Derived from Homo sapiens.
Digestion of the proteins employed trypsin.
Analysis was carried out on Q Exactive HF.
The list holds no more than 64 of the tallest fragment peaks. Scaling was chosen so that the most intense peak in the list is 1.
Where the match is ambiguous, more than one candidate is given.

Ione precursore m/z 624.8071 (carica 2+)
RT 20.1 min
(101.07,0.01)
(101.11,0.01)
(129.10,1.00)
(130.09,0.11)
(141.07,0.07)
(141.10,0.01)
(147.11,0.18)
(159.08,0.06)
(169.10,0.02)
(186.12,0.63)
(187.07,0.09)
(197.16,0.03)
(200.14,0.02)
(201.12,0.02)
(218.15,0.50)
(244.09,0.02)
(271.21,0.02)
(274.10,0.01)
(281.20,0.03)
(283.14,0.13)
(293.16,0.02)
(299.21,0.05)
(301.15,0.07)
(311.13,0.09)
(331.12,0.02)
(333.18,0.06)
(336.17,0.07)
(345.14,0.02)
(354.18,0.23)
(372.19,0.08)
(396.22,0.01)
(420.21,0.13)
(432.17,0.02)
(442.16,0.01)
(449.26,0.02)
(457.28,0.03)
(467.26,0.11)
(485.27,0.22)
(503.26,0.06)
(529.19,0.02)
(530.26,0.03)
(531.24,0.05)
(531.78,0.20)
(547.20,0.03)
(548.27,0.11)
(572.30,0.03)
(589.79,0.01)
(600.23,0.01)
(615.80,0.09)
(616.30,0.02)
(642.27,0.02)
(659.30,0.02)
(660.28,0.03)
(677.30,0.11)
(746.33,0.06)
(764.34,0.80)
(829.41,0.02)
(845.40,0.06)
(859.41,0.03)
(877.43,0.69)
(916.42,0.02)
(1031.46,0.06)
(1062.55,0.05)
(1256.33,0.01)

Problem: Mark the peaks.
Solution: 101.07 imm. Q, 101.11 imm. K, 129.10 y1-H2O, 130.09 y1-NH3, 147.11 y1, 159.08 a2, 186.12 internal GK, 187.07 b2, 200.14 y2-H2O, 201.12 y2-NH3, 218.15 y2, 244.09 b3, 274.10 internal SDA, 299.21 internal GKI, 301.15 internal DGK, 331.12 internal QSD, 333.18 y3, 345.14 internal SEQ, 354.18 b4-H2O, 372.19 b4, 420.21 y4, 432.17 internal SEQS, 457.28 a5, 467.26 b5-H2O, 485.27 b5, 503.26 y9²⁺, 530.26 y5-H2O, 531.24 y5-NH3, 531.78 y10²⁺, 548.27 y5, 572.30 b6, 615.80 prec-H2O²⁺, 616.30 prec-NH3²⁺, 659.30 y6-H2O, 660.28 y6-NH3, 677.30 y6, 746.33 y7-H2O, 764.34 y7, 829.41 b8, 859.41 y8-H2O, 877.43 y8, 1031.46 b10, 1062.55 y10

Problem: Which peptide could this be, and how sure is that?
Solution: ADGKISEQSDAK [almost certain, 99%]

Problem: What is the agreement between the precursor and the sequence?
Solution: The deviation from the calculated m/z of 624.8070 is +0.2 ppm.

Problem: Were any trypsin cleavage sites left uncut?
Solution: 1 missed, following K4.

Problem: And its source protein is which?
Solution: ATP synthase F(1) complex subunit alpha, mitochondrial (ATP5F1A, P25705), residues 528 to 539.